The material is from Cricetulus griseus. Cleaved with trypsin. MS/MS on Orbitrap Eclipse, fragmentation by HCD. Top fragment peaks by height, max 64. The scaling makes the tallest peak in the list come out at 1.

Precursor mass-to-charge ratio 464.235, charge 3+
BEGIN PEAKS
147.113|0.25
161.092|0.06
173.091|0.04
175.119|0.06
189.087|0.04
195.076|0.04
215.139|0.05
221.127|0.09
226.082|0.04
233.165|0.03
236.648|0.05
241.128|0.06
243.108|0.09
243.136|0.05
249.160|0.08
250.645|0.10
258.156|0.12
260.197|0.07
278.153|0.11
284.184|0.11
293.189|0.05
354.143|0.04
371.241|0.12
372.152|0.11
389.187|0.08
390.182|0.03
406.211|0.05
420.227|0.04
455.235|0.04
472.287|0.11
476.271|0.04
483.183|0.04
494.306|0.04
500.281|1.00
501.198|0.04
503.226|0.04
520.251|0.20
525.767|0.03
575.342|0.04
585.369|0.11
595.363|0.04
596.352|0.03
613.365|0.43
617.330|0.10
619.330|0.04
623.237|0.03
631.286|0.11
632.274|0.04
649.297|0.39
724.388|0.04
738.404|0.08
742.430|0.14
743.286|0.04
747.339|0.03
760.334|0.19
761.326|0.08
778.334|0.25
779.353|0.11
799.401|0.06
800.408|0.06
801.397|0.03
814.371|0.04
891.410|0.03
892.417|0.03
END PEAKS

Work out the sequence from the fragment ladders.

Precursor (3+) at m/z 464.235: neutral mass 1389.683 Da.

y series, read from the C-terminus, starting from water plus a proton (19.018):
y1 147.113: +128.095 = K
y2 278.153: +131.040 = M
y3 406.211: +128.058 = Q
y4 520.251: +114.040 = N
y5 649.297: +129.046 = E
y6 778.334: +129.037 = E
MH+ exceeds the last y ion by 612.36, corresponding to a gap, not read here

Take a proton (1.007) as the start and read the b series from the N-terminus:
b2 258.156: +257.149 = possibly E + K, or R + T
b3 371.241: +113.085 = L/I
b4 500.281: +129.040 = E
b5 613.365: +113.084 = L/I

These steps get as far as [257.149]LELEENQMK, leaving the gaps open. Read L as L or I.

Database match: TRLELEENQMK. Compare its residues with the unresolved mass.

257.149 = TR (calculated 257.149)
Peptide mass: 1389.692 Da (calculated).

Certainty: very high
Fragment ions: 147.11 is y1+, 215.14 is internal-LE-CO, 241.13 is b2-NH3+, 243.11 is internal-NQ, 243.14 is internal-LE, 250.65 is b4++, 258.16 is b2+, 278.15 is y2+, 354.14 is internal-ENQ-H2O, 371.24 is b3+, 372.15 is internal-ENQ, 389.19 is y3-NH3+, 406.21 is y3+, 472.29 is a4+, 500.28 is b4+, 503.23 is y4-NH3+, 520.25 is y4+, 585.37 is a5+, 613.37 is b5+, 631.29 is y5-H2O+, 632.27 is y5-NH3+, 649.30 is y5+, 760.33 is y6-H2O+, 778.33 is y6+